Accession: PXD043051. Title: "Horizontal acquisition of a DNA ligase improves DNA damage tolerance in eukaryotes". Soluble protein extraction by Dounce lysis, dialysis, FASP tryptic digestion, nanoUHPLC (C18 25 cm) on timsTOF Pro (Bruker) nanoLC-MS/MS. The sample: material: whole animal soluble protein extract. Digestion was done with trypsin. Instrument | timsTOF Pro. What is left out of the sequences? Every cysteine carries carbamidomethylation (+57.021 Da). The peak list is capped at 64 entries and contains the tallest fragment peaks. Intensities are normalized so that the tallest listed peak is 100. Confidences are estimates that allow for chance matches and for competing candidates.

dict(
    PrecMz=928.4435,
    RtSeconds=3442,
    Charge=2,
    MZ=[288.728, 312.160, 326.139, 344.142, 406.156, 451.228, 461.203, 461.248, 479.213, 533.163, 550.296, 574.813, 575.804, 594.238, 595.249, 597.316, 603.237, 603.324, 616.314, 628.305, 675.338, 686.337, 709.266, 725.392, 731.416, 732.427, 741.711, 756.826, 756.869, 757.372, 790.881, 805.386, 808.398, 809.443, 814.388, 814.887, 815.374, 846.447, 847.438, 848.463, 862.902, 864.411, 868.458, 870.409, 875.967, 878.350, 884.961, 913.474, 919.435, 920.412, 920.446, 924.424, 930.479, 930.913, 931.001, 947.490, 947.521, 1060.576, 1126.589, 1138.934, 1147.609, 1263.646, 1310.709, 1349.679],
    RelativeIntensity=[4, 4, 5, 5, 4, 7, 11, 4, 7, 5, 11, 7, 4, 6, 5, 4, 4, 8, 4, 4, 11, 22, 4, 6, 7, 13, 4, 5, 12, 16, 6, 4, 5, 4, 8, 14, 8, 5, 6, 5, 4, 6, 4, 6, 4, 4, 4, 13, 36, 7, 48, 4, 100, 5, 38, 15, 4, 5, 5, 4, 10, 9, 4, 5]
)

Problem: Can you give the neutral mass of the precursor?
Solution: Multiplying (m/z − 1.00728) by 2 gives a neutral mass of 1854.872 Da.

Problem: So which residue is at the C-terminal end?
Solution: Residue: arginine (R).

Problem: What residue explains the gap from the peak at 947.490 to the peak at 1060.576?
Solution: They sit 113.086 apart, and that matches leucine or isoleucine (L/I) (residue mass 113.084).

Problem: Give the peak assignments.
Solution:
b3-H2O: 326.139
b3: 344.142
b5: 594.238
y4: 603.324
y11++: 675.338
b6: 709.266
y5: 731.416
y12++: 756.869
y12++ iso1: 757.372
y13-H2O++: 805.386
y13++: 814.388
y13++ iso1: 814.887
y6: 846.447
p-H2O++: 919.435
y7: 947.490
y8: 1060.576
y9: 1147.609
y11: 1349.679

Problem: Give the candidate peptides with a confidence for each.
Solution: EVDYSDSLTDKEWLR
Assignment confidence: almost certain, 99%

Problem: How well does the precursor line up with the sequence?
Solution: With a calculated m/z of 928.4391, the error comes to +4.8 ppm.

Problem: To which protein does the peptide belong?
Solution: Uncharacterized protein (EDS130_LOCUS3845, A0A813RJS6, Adineta ricciae), residues 1124 to 1138; number of other genes with the same peptide: 8.